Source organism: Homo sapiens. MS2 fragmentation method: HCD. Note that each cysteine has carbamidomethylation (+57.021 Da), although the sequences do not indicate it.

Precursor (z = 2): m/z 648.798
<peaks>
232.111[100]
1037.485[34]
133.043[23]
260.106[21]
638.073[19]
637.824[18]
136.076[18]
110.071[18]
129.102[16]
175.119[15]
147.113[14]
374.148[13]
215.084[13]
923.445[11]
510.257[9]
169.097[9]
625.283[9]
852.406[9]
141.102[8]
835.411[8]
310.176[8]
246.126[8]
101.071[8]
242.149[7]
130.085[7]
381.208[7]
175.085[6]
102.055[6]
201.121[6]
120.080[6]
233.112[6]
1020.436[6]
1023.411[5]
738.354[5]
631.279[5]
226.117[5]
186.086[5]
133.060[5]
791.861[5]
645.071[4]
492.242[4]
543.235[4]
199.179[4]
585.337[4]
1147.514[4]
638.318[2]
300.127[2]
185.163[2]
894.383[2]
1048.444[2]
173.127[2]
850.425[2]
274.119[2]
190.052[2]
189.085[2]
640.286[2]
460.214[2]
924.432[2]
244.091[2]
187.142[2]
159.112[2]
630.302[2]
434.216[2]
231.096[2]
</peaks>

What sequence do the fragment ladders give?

With a charge of 2+, the precursor at m/z 648.798 amounts to 1295.581 Da as a neutral molecule.

y series, reading in from the C-terminus, initial value water plus a proton (19.018):
y1 147.113: +128.095 = K
y2 310.176: +163.063 = Y
y3 381.208: +71.032 = A
y4 510.257: +129.049 = E
y5 625.283: +115.026 = D
y7 852.406: +227.123 = possibly A + R, or L/I + N, or Q + V (order not shown)
y8 923.445: +71.039 = A
y9 1037.485: +114.040 = N
Going from the last y ion to the whole peptide (MH+): 259.10 = possibly C(+57.02) + V, or M + Q (order not shown)

b ladder, read from the N-terminal end, beginning with a proton (1.007):
b2 260.106: +259.099 = possibly C(+57.02) + V, or M + Q (order not shown)
b3 374.148: +114.042 = N

Sequence with mass gaps: {259.099}NA{227.123}DEAYK.

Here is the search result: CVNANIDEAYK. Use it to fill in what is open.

- C(+57.02)V: calculated 259.099, observed 259.099
- NI: calculated 227.127, observed 227.123
Total: 1295.582 Da calculated, 1295.581 Da from the precursor.

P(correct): 0.99
Assignments:
mz,ion
232.111,a2+
1037.485,y9+
133.043,a1+
260.106,b2+
136.076,immonium Y
129.102,y1-H2O+
147.113,y1+
374.148,b3+
923.445,y8+
510.257,y4+
625.283,y5+
852.406,y7+
310.176,y2+
130.085,y1-NH3+
381.208,y3+
102.055,immonium E
186.086,int. NA
492.242,y4-H2O+
300.127,int. NAN
640.286,precursor-NH3++